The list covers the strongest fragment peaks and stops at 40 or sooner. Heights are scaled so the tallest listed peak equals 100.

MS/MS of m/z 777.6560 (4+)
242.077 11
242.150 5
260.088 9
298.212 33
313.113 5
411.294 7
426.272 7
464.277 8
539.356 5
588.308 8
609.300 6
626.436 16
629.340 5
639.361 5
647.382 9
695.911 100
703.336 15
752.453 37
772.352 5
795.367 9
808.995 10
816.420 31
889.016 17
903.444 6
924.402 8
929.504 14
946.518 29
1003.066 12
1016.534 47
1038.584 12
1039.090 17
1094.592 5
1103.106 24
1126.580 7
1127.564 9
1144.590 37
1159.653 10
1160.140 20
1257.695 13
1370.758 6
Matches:
  DGSASGTTLLEALDC[Carbamidomethyl]ILPPTRPTDKPLRL	0.90
Molecular formula: C134H227N37O45S
Theoretical neutral mass: 3106.6332 Da
Precursor mass error: -12.3 ppm
Intensity explained: 54%
Bonds covered: 12 of 28
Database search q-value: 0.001
Residues the ladder does not order: D1-S3, A4-L9, P19-D24, K25-L29
Fragment matches:
242.077 11 b3-H2O
242.150 5 ?
260.088 9 b3
298.212 33 ?
313.113 5 b4-H2O
411.294 7 ?
426.272 7 ?
464.277 8 y12^3
539.356 5 ?
588.308 8 ?
609.300 6 ?
626.436 16 y5
629.340 5 ?
639.361 5 ?
647.382 9 y11^2
695.911 100 y12^2
703.336 15 ?
752.453 37 y13^2
772.352 5 b9-H2O
795.367 9 ?
808.995 10 y14^2
816.420 31 ?
889.016 17 y15^2
903.444 6 b10
924.402 8 ?
929.504 14 ?
946.518 29 y16^2
1003.066 12 y17^2
1016.534 47 ?
1038.584 12 y18^2
1039.090 17 y18^2 M+1
1094.592 5 y19-NH3^2
1103.106 24 y19^2
1126.580 7 ?
1127.564 9 ?
1144.590 37 ?
1159.653 10 y20^2
1160.140 20 ?
1257.695 13 ?
1370.758 6 ?

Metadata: organism=Cricetulus griseus. The sample: strain: CHO-K1 (monoclonal antibody producing); material: cells; medium: SFM-II; treatment: 37 °C (no shift). Proteins were subjected to digestion with trypsin. The spectra come from Orbitrap Eclipse, and fragmentation was by HCD.